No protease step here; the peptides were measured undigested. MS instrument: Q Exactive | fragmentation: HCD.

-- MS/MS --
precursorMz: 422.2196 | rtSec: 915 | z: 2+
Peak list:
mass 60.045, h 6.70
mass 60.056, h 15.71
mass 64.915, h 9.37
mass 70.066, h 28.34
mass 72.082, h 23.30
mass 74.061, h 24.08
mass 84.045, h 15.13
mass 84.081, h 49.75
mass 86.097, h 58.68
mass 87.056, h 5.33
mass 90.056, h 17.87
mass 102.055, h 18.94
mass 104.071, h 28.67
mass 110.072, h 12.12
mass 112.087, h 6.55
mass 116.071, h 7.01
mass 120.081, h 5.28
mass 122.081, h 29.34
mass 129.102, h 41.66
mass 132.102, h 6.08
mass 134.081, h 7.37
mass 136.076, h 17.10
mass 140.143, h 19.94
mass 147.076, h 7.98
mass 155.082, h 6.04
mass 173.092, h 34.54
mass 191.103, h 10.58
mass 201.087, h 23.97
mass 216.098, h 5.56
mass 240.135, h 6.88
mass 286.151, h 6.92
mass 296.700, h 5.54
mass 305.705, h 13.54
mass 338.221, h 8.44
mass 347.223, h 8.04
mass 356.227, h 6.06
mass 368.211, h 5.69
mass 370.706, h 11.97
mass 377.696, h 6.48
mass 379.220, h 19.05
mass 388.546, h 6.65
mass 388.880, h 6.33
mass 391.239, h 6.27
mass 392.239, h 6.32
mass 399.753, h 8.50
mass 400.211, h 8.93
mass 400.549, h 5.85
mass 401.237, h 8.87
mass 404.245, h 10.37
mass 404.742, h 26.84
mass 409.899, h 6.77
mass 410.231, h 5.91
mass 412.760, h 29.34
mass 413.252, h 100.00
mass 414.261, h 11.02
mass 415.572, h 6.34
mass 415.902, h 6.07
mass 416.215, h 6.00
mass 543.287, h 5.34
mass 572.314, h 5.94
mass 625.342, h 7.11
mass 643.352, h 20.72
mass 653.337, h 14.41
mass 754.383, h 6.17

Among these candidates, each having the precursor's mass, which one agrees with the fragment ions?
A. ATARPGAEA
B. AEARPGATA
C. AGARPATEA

B

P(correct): 99%
Labelled peaks:
y1	90.056
y2	191.103
y5	416.215
y6	572.314
y7	643.352
b2	201.087
b7	653.337
b8	754.383
b8^2	377.696
y7-H2O	625.342
a2	173.092
imm P	70.066
imm T	74.061
imm E-H2O	84.045
imm E	102.055
imm R-NH3	112.087